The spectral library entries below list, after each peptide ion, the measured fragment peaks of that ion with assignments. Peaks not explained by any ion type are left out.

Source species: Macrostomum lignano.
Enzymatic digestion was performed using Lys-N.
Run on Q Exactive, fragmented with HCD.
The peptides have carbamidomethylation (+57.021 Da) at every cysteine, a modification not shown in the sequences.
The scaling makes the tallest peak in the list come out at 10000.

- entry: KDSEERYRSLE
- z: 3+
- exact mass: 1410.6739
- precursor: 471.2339
mass/charge;I(rel);Annotation
101.108;421;a1+
102.056;1069;imm(E)
112.087;434;imm(R-NH3)
130.050;688;y1-H2O+
136.076;935;imm(Y)
148.061;1026;y1+
226.119;395;b2-H2O+
227.103;370;b2-NH3+
412.225;782;y6++
465.557;1460;p-NH3+++
476.747;1960;y7++
584.784;4335;y9++
633.291;751;y10-H2O++
642.298;10000;y10++
667.341;739;y5+
ID confidence: 0.99